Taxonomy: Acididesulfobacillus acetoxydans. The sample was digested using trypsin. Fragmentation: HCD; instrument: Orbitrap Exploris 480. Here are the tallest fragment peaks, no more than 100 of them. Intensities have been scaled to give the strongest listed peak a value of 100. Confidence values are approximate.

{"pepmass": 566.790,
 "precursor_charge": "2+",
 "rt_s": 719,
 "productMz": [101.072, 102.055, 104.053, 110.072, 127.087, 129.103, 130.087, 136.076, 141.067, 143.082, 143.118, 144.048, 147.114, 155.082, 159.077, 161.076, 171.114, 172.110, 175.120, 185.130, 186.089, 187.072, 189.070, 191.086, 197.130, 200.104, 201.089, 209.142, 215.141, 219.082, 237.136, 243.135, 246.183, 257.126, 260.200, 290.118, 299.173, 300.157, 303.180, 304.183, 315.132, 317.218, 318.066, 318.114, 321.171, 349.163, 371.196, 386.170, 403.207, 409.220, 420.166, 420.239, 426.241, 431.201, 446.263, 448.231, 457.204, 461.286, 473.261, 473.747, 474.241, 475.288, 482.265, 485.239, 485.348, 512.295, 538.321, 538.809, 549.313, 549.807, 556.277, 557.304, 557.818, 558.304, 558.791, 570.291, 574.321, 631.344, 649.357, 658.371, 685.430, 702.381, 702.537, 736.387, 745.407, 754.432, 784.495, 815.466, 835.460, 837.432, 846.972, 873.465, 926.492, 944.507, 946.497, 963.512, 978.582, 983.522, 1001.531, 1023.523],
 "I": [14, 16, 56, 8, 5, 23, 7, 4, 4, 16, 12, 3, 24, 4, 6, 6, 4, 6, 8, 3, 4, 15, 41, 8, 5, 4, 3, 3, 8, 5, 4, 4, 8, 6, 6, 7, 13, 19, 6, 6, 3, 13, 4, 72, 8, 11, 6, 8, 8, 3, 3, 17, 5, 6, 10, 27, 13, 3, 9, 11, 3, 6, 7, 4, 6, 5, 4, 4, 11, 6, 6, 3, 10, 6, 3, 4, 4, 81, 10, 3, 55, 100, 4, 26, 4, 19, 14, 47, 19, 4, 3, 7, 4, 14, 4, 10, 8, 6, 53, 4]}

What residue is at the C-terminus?
K = lysine.

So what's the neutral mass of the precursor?
1131.565 Da; that is (m/z − 1.00728) times 2.

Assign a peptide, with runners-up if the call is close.
MGELAGQEAVK, probability 0.99

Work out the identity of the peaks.
702.381 → y7
631.344 → y6
318.114 → b3
104.053 → imm. M
1001.531 → y10
815.466 → y8
189.070 → b2
147.114 → y1
129.103 → y1-18
300.157 → int GEL
102.055 → imm. E
187.072 → int GE
101.072 → imm. Q
944.507 → y9
317.218 → y3
143.118 → int AV-28
446.263 → y4
246.183 → y2
386.170 → int AGQE
215.141 → int EL-28
130.087 → y1-17
290.118 → a3
161.076 → a2
431.201 → b4
983.522 → y10-18
371.196 → int GELA
159.077 → int GE-28
257.126 → int AGQ
574.321 → y5
243.135 → int EL
186.089 → int GQ
926.492 → y9-18
171.114 → int AV
185.130 → int LA
201.089 → int EA
315.132 → int GQE
Probable second peptide in the scan: GPGHVPLSQLK [z=2] - b2 155.082, y2 260.200, b4 349.163, b5 448.231, y4 475.288, b7 658.371, y6 685.430, b8 745.407, y7 784.495, b9 873.465, y9 978.582